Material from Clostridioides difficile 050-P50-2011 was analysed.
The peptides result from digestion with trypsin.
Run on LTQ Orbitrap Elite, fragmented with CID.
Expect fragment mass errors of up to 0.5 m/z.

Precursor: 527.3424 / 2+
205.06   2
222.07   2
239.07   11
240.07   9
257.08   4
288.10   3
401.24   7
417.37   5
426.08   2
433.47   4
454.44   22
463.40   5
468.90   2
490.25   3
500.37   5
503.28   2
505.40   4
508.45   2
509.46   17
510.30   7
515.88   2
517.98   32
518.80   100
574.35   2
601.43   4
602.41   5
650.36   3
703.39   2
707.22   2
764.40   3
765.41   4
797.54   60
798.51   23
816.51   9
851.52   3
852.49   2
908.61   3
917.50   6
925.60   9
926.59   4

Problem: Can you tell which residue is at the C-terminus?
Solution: It is arginine (R).

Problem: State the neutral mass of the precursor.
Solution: Neutral mass = 2 × (m/z − 1.00728) = 1052.670 Da.

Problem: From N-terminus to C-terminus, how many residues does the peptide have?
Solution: Length: 9 residues.

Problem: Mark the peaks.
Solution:
  239.07 b_2-H2O
  257.08 b_2
  288.10 y_2
  401.24 y_3
  454.44 y_8-H2O²⁺
  463.40 y_8²⁺
  500.37 y_4
  517.98 precursor-H2O²⁺
  601.43 y_5
  797.54 y_7
  798.51 y_7 isotope
  908.61 y_8-NH3
  925.60 y_8
  926.59 y_8 isotope

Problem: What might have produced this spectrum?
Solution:
- KQPVTVLLR	very strong

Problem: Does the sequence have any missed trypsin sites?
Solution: 1: after K1.